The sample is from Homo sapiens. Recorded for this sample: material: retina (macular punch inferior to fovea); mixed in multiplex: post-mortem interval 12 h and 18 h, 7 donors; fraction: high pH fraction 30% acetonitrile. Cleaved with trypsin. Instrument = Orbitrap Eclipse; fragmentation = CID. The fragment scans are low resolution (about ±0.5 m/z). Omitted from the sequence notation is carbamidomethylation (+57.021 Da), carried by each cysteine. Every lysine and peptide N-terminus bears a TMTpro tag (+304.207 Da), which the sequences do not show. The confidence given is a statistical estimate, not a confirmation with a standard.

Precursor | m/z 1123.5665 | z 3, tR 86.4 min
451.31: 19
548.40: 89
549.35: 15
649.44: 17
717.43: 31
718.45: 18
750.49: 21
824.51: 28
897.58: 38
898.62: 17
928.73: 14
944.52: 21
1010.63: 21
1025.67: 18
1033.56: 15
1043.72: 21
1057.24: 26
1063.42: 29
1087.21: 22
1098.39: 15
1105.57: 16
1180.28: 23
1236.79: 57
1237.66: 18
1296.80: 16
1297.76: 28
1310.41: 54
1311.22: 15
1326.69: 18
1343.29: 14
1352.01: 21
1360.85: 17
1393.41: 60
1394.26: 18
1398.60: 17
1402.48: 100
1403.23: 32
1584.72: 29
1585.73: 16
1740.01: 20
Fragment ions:
451.31,y1
548.40,y2
549.35,y2 iso1
649.44,y3
750.49,y4
897.58,y5
898.62,y5 iso1
1010.63,y6
1098.39,b17++
1180.28,b18++
1236.79,b19++
1310.41,b20++
1360.85,b21++
1398.60,b9
1402.48,b22-H2O++
1584.72,b11
1585.73,b11 iso1
Peptide: FCIQACNEAGEGPLSQEYIFTTPK
How sure: highly likely
Molecular formula: C137[13C]14H232N32[15N]4O46S2
Calculated mass: 3367.6714 Da
Error: +1.9 ppm
Intensity explained: 52%
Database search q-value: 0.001
Species: Homo sapiens